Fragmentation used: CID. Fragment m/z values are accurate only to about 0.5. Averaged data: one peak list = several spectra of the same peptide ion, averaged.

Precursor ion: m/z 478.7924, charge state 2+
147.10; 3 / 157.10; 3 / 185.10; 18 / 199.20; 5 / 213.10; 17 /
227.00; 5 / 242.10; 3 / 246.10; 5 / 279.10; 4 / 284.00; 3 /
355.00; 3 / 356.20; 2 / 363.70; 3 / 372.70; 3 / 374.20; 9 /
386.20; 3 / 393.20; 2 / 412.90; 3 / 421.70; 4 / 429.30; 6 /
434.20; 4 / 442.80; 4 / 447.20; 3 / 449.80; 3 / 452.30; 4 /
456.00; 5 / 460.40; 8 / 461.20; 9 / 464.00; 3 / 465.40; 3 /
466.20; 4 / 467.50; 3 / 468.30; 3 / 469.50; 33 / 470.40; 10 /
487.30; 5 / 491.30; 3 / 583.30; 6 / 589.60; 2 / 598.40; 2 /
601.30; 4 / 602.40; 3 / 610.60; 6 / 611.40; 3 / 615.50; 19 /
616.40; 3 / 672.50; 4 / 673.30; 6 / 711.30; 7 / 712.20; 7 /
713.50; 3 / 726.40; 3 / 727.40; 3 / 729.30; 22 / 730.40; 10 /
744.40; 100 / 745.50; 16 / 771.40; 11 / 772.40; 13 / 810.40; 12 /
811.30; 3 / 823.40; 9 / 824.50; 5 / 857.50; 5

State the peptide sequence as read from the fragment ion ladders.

Precursor: m/z 478.7924; charge: 2+; neutral mass: 955.570 Da.

With water plus a proton (19.018) as the starting point, the y ladder from the C-terminus reads:
y1 147.10: +128.08 = K/Q
y2 246.10: +99.00 = V
y3 374.20: +128.10 = K/Q
y4 487.30: +113.10 = L/I
y5 615.50: +128.20 = K/Q
y6 744.40: +128.90 = E
y7 857.50: +113.10 = L/I
Intact peptide (MH+) less the final y ion: 99.08 = V

From a start of one proton (1.007), the b ions read from the N-terminal end:
b2 213.10: +212.09 = a gap (could be D + P, or L/I + V, in either order)
b? 583.30: +370.20 = a gap (residues unknown)
b? 711.30: +128.00 = K/Q
b? 810.40: +99.10 = V
The last b ion falls 128.17 short of MH+ minus water, which corresponds to K/Q

Assigned peptide VLEQIQVK, theoretical mass 955.570 Da. Telling L from I or K from Q takes more than these masses.

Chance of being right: 99%
Annotated peaks: y1 147.10, y2 246.10, y3 374.20, y4 487.30, y5 615.50, y6 744.40, y7 857.50, b2 213.10, b5 583.30, b6 711.30, b7 810.40, y5-NH3 598.40, y6-H2O 726.40, b4-H2O 452.30, a2 185.10, prec-H2O^2 469.50, y5 M+1 616.40, y6 M+1 745.50, b7 M+1 811.30